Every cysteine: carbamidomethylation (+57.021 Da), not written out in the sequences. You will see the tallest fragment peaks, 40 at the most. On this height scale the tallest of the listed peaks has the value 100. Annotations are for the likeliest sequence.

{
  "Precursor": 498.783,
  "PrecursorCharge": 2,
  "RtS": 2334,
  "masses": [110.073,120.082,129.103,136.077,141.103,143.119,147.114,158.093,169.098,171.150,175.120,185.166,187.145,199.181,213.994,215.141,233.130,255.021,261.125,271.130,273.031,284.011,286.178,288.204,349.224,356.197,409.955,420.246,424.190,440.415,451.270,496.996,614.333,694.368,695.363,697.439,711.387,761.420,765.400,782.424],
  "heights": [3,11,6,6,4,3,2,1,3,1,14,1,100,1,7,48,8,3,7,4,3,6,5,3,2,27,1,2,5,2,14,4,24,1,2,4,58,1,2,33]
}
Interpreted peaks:
175.120: y1 +R
288.204: y2 +L
451.270: y3 +Y
614.333: y4 +Y
711.387: y5 +P
356.197: y5(2+)
782.424: y6 +A
215.141: b2 +TL
286.178: b3 +A
158.093: y1-17
765.400: y6-17
187.145: a2
141.103: internal AP-28
169.098: internal AP
233.130: internal PY-28
261.125: internal PY
424.190: internal PYY
136.077: Y immonium
Proposed peptides: {"TLAPYYLR": "99%"}
Molecular formula: C48H73N11O12 | Intensity explained: 84%

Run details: Organism: Homo sapiens. How were the ions fragmented? By HCD.